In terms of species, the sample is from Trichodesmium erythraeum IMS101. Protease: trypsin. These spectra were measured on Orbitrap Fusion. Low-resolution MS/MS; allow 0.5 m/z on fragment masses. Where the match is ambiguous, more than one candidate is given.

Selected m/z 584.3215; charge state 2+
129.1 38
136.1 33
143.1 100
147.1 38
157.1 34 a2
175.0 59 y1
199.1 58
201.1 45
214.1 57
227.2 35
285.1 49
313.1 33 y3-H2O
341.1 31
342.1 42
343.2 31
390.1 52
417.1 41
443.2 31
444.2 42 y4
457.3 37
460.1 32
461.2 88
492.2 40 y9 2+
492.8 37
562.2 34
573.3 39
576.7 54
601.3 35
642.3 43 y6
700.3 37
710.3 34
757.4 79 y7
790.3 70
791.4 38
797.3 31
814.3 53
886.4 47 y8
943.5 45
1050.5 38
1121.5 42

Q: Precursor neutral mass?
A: (m/z − 1.00728) × 2 = 1166.628 Da.

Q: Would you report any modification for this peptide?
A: No, nothing to report.

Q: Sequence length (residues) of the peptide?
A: Length: 11 residues.

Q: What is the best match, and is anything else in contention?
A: AIPEDTPLGVR
Probability: 99%

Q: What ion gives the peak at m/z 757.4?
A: That's y7 at m/z 757.4, in other words the last 7 residues (DTPLGVR), charge 1+.

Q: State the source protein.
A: Surface antigen (D15) (Tery_4653, Q10VV1), residues 461 to 471.

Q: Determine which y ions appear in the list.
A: y1, y4, y6, y7, y8 and y9.